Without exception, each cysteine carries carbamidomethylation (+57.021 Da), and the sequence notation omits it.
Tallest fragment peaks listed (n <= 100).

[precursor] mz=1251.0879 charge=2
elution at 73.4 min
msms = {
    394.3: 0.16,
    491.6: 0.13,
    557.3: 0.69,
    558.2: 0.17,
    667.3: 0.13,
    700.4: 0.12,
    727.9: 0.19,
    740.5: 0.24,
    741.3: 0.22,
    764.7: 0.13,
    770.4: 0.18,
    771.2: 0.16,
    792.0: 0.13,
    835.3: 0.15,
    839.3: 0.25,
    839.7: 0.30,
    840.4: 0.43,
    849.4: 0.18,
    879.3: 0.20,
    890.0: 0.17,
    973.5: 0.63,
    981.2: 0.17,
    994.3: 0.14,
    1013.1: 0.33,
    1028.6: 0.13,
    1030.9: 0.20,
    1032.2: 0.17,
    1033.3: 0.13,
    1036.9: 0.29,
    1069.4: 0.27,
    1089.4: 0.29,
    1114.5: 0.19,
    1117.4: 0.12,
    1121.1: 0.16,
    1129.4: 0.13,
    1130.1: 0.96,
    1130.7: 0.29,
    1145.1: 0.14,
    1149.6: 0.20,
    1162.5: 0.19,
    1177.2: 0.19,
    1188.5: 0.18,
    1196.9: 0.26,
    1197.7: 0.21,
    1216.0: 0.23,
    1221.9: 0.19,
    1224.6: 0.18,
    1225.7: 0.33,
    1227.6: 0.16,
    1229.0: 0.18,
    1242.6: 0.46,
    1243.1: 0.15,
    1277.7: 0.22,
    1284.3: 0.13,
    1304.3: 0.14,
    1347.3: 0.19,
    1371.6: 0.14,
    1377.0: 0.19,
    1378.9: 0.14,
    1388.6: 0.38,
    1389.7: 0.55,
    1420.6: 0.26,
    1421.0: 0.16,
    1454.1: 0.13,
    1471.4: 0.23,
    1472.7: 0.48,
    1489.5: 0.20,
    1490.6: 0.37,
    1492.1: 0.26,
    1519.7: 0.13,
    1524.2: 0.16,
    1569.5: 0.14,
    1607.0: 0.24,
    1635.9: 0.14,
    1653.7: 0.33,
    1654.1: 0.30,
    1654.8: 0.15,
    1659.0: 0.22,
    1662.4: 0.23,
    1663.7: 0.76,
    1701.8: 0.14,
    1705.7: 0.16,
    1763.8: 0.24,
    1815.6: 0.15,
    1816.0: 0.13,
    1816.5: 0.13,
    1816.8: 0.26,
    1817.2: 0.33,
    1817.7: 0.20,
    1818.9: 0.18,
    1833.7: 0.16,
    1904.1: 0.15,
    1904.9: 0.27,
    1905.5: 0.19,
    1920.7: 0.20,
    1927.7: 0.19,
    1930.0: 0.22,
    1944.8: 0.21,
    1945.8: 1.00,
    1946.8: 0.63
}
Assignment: KPEGGLSAVGGNSAYTYYEPTDPK (confidence 90%)
Elemental formula: C111H165N27O39
Error: -5.8 ppm
Share of listed intensity explained: 14%
From protein: DUF6815 domain-containing protein (AB1Y20_002247, A0AB34J8L2)
Position in protein: 349-372
Protein's organism: Prymnesium parvum
Stretches of unproven order: K1-A8, G10-A14, T16-Y17, P20-K24
Annotation:
394.3,b4-H2O
557.3,y5
558.2,y5 isotope
740.5,b8
839.7,b9
849.4,y7
1225.7,b14
1371.6,b15-NH3
1388.6,b15
1472.7,b16-NH3
1816.0,b18
1944.8,b19

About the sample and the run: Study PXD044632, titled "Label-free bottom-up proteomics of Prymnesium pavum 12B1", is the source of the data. Taxonomy: Prymnesium parvum. Sample conditions: strain: 12B1; material: lyophilized cell pellet; extract: tryptic peptides (urea/SDS lysate). The peptides result from digestion with trypsin. The instrument was Orbitrap Fusion, and the fragmentation method was CID. Low-resolution MS/MS; allow 0.5 m/z on fragment masses.